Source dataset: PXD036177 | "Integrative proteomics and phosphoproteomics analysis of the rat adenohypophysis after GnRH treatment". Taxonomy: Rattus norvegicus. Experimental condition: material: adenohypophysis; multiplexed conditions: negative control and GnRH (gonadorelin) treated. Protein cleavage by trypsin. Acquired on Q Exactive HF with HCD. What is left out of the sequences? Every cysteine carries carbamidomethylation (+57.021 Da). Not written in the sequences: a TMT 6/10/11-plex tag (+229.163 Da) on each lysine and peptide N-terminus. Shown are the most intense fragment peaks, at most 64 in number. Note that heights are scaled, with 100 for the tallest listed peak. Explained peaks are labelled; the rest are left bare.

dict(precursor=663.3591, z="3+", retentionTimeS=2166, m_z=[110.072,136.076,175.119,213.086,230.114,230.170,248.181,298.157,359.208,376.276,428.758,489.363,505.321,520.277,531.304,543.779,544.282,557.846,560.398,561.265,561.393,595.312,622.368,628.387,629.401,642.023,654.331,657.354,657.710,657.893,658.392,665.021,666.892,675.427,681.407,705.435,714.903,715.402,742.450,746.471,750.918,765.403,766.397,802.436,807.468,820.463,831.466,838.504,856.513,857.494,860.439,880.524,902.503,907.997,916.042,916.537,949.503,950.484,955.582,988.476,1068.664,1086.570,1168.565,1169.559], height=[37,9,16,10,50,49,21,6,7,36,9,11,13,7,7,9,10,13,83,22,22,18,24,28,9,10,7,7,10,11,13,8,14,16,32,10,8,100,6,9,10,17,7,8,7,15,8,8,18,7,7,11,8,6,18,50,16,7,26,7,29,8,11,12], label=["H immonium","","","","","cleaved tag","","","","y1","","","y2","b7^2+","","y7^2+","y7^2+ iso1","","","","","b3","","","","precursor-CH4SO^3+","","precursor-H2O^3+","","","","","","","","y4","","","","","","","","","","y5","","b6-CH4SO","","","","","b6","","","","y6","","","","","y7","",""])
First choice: FAM(ox)PPIHEDSLEK (0.99)
Calculated mass: 1987.0490 Da
Precursor error: +3.2 ppm
Matched intensity: 24%
Bonds covered: 7 of 12
Observed mass: 1987.055 Da
Specificity: one end was not made by the enzyme
Order taken from the database: F1-M3, P4-I6, S10-L11